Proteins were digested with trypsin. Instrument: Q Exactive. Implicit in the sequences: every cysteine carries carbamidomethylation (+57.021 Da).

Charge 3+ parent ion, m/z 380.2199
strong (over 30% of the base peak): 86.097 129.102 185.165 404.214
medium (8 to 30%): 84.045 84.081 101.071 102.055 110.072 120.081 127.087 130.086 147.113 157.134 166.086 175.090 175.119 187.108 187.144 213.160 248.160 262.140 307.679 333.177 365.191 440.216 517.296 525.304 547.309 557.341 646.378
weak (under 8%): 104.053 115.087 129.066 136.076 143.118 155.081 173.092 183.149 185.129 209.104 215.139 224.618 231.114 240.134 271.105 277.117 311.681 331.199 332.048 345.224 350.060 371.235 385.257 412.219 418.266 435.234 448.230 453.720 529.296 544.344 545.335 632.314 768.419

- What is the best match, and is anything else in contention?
  LKEPGPLAADK (very strong, 99%)

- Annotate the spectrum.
  86.097 is imm. L/I, 129.102 is y1-H2O, 404.214 is y4, 84.081 is imm. K-NH3, 147.113 is y1, 517.296 is y5, 84.045 is imm. E-H2O, 262.140 is y2, 525.304 is b5, 333.177 is y3, 130.086 is y1-NH3, 102.055 is imm. E, 307.679 is y6²⁺, 311.681 is b6²⁺, 768.419 is y8, 412.219 is internal-KEPG

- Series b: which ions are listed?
  b5 and b6.

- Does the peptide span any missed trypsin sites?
  1, namely after K2.